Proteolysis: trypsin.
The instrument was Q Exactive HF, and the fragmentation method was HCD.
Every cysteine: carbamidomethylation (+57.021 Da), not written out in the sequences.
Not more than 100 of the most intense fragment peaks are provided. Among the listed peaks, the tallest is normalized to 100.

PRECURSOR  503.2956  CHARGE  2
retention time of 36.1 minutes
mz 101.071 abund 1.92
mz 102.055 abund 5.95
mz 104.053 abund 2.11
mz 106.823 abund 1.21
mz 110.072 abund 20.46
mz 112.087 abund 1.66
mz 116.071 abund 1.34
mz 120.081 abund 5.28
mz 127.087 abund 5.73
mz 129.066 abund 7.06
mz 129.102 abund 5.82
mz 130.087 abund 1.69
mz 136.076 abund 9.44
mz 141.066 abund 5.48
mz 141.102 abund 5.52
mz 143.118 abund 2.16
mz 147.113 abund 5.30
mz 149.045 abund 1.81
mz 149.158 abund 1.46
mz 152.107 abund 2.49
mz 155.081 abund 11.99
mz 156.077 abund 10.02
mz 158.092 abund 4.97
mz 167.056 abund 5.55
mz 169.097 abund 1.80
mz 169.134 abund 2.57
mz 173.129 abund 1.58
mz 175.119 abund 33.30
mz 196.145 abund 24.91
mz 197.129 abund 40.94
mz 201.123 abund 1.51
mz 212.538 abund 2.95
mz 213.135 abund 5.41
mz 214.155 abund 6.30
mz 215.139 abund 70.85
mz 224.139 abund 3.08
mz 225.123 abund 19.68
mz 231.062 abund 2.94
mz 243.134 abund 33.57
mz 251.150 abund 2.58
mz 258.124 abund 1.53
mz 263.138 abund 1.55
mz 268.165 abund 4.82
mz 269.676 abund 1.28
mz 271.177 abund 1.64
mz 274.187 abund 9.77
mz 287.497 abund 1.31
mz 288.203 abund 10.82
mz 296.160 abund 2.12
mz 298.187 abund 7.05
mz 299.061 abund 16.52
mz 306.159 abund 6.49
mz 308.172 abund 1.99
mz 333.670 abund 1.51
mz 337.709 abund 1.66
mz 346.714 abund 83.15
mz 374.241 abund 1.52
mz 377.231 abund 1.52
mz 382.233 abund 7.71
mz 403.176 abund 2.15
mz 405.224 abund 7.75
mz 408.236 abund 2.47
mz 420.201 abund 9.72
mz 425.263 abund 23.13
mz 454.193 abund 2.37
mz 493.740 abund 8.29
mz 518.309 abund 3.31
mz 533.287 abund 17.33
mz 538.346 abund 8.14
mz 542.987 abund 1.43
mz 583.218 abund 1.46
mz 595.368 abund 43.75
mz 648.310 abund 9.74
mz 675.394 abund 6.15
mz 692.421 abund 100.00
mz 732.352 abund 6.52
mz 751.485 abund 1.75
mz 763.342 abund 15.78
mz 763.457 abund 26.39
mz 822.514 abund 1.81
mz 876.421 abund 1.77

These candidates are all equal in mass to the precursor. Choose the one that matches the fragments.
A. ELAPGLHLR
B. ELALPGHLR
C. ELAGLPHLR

Best fit: A

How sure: 99%
Fragment assignments:
* 692.421 = y6
* 346.714 = y6++
* 215.139 = a2
* 595.368 = y5
* 243.134 = b2
* 175.119 = y1
* 763.457 = y7
* 425.263 = y3
* 110.072 = imm(H)
* 225.123 = b2-H2O
* 155.081 = PG internal
* 288.203 = y2
* 538.346 = y4
* 405.224 = PGLH internal
* 382.233 = y7++
* 298.187 = y5++
* 675.394 = y6-NH3
* 102.055 = a1
* 127.087 = PG-CO internal
* 141.102 = AP-CO internal
* 158.092 = y1-NH3
* 268.165 = PGL internal
* 518.309 = PGLHL internal
* 251.150 = LH internal
* 408.236 = y3-NH3
* 296.160 = b3-H2O
* 308.172 = GLH internal
* 169.097 = AP internal
* 112.087 = imm(R-NH3)
* 271.177 = y2-NH3
* 269.676 = y4++